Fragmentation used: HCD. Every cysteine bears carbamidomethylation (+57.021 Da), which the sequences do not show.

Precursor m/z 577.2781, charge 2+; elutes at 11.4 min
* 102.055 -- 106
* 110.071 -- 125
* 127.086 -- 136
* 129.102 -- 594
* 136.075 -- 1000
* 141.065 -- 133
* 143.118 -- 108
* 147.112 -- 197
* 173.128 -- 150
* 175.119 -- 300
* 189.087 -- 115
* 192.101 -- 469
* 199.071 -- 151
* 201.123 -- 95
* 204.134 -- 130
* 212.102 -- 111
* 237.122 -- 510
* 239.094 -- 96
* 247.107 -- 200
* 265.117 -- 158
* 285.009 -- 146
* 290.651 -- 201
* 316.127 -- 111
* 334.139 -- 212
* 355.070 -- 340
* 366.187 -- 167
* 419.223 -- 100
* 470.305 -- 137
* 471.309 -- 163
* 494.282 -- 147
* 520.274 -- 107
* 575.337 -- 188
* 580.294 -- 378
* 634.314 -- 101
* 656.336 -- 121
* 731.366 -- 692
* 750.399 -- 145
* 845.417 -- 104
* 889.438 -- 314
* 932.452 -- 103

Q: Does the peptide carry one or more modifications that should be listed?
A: Nope.

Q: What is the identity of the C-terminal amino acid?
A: K, lysine.

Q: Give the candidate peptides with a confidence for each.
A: YTSAPNTSQGK
P(correct): 0.99

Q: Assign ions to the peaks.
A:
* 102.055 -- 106 ?
* 110.071 -- 125 ?
* 127.086 -- 136 ?
* 129.102 -- 594 y(1)-H2O
* 136.075 -- 1000 imm(Y)
* 141.065 -- 133 ?
* 143.118 -- 108 ?
* 147.112 -- 197 y(1)
* 173.128 -- 150 ?
* 175.119 -- 300 ?
* 189.087 -- 115 internal TS
* 192.101 -- 469 ?
* 199.071 -- 151 ?
* 201.123 -- 95 ?
* 204.134 -- 130 y(2)
* 212.102 -- 111 internal PN
* 237.122 -- 510 a(2)
* 239.094 -- 96 ?
* 247.107 -- 200 b(2)-H2O
* 265.117 -- 158 b(2)
* 285.009 -- 146 ?
* 290.651 -- 201 ?
* 316.127 -- 111 ?
* 334.139 -- 212 b(3)-H2O
* 355.070 -- 340 ?
* 366.187 -- 167 y(7)++
* 419.223 -- 100 y(4)
* 470.305 -- 137 ?
* 471.309 -- 163 ?
* 494.282 -- 147 ?
* 520.274 -- 107 y(5)
* 575.337 -- 188 ?
* 580.294 -- 378 ?
* 634.314 -- 101 y(6)
* 656.336 -- 121 ?
* 731.366 -- 692 y(7)
* 750.399 -- 145 ?
* 845.417 -- 104 ?
* 889.438 -- 314 y(9)
* 932.452 -- 103 ?

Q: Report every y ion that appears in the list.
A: y1, y2, y4, y5, y6, y7 and y9.

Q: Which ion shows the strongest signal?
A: That's imm(Y) at m/z 136.075, in other words the immonium ion of tyrosine.

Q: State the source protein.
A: Deoxynucleotidyltransferase terminal-interacting protein 2 (DNTTIP2, Q5QJE6), residues 427 to 437.

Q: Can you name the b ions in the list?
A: b2.